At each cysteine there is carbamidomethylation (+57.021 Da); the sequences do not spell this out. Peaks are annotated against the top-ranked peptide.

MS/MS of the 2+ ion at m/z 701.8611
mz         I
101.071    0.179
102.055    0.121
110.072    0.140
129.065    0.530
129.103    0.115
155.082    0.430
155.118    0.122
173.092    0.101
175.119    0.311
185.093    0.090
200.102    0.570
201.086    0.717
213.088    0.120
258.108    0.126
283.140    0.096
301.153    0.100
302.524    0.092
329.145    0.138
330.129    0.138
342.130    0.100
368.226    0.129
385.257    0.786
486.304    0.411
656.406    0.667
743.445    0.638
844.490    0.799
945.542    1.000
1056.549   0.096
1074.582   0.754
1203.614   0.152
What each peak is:
175.12  y1+ +R
385.26  y3+ +PL
486.30  y4+ +T
656.41  y6+ +GL
743.45  y7+ +S
844.49  y8+ +T
945.54  y9+ +T
1074.58  y10+ +E
1203.61  y11+ +E
129.07  b2+ +GA
200.10  b3+ +A
329.15  b4+ +E
368.23  y3-NH3+
1056.55  y10-H2O+
101.07  a2+
301.15  a4+
173.09  int(AE-CO)
201.09  int(AE)
330.13  int(AEE)
102.06  immonium E
Rank 1: GAAEETTSGLTPLR, confident
PTMs: none | Precursor error: -1.7 ppm | Explained intensity: 85% | Cleavages seen: 10 of 13 | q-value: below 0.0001 | Residues the ladder does not order: G1-A2, G9-L10, P12-L13

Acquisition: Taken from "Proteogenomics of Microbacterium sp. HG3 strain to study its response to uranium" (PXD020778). Sample from Microbacterium sp. Protease: trypsin. Tandem mass spectra were obtained on Q Exactive HF.